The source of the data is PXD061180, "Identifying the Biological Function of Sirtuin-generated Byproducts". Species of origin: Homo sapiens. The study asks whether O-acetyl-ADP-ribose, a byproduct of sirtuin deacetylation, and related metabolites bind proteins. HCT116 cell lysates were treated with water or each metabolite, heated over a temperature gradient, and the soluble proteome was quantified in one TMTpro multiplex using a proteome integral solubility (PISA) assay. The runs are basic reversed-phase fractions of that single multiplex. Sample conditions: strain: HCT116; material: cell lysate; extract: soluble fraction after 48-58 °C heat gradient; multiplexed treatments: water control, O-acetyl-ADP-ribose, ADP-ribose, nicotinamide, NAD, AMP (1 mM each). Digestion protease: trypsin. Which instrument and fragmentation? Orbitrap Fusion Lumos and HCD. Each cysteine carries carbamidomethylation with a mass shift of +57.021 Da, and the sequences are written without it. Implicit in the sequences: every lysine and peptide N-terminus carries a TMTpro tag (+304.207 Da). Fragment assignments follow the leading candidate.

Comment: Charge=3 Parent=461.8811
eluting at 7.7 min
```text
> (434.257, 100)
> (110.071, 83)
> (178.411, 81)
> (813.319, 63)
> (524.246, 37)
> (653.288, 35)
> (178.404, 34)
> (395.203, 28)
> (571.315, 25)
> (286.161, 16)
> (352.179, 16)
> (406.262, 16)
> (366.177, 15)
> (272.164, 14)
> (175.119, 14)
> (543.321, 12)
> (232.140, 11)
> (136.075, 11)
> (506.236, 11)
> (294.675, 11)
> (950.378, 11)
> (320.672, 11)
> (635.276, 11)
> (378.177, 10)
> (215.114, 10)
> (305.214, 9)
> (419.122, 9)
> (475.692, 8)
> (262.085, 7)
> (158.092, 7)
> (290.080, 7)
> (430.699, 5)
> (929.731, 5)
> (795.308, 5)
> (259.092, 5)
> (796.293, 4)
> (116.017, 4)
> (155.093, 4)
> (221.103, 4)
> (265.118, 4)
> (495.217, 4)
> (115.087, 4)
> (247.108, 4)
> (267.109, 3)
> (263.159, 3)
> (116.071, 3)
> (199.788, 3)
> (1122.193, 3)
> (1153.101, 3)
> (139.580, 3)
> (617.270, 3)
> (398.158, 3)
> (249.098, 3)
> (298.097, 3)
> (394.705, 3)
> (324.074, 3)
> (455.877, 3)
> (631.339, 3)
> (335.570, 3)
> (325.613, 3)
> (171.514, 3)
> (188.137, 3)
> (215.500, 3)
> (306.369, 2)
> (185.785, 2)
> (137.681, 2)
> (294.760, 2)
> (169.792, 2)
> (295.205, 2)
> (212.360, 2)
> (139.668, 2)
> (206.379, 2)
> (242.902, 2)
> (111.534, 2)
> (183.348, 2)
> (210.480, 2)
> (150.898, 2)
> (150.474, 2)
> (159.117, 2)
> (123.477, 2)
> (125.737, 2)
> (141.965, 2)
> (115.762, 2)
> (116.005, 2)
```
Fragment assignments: y1+ +R (175.12); y2+ +G (232.14); y3+ +Y (395.20); y4+ +E (524.25); y5+ +E (653.29); y6+ +C (813.32); y7+ +H (950.38); y7++ (475.69); b1+ +E (434.26); b2+ +H (571.32); b2++ (286.16); b3++ +C (366.18); b4++ +E (430.70); b5++ +E (495.22); y1-NH3+ (158.09); y2-NH3+ (215.11); y3-NH3+ (378.18); y4-H2O+ (506.24); y5-H2O+ (635.28); y6-H2O+ (795.31); y6-NH3+ (796.29); y6-H2O++ (398.16); a1+ (406.26); a2+ (543.32); precursor-H2O+++ (455.88); int(EE) (259.09); int(CE-CO) (262.09); int(CE) (290.08); int(HC) (298.10); int(CEE) (419.12); H immonium (110.07); Y immonium (136.08); whole tag (305.21)
Best candidate: EHCEEYGR
Conf.: confident
Mods: only the fixed ones; Formula: C51[13C]7H87N15[15N]2O20S; Cleavages seen: 7 of 7; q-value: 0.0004; Protein: RNA-splicing ligase RtcB homolog (RTCB, Q9Y3I0); Species: Homo sapiens; Neutral mass: 1382.621 Da; Stretches of unproven order: none